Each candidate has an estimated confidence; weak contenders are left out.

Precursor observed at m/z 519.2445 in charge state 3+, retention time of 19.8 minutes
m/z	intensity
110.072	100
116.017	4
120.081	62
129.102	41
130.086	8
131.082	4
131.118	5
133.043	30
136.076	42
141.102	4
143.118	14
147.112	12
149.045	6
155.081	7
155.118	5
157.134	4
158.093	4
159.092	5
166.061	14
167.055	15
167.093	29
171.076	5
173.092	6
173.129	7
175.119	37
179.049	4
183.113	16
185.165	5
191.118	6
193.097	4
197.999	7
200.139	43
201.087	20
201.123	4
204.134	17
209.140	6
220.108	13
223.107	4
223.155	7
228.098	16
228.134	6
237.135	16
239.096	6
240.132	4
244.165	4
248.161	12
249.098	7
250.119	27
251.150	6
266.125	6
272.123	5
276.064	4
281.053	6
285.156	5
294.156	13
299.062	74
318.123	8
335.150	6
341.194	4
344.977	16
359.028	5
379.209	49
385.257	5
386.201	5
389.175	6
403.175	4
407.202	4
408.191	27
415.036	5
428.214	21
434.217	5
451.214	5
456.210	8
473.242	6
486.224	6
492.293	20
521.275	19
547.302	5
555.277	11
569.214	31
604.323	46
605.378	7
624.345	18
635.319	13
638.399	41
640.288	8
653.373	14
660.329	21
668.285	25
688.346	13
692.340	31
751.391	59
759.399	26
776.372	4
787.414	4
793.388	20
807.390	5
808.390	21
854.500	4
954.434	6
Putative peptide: [Carbamidomethyl]-VHC[Carbamidomethyl]DVHFGLVC[Carbamidomethyl]R - 40%; alternatively VHC[Carbamidomethyl]D[Carbamidomethyl]VHFGLVC[Carbamidomethyl]R - 20%; alternatively VH[Carbamidomethyl]C[Carbamidomethyl]DVHFGLVC[Carbamidomethyl]R - 10%
Peaks accounted for, assuming the first: imm(H) (110.07), imm(F) (120.08), y6 (751.39), y5 (604.32), a1 (129.10), y1 (175.12), b4 (569.21), imm(C(cam)) (133.04), b5 (668.29), b2 (294.16), y2-NH3 (318.12), a5 (640.29), y2 (335.15), y4 (547.30), y3 (434.22), b6^2 (403.18), y1-NH3 (158.09)

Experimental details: The sample originates from Homo sapiens. Experimental condition: material: sputum. Digestion enzyme: trypsin. The instrument used was Q Exactive HF.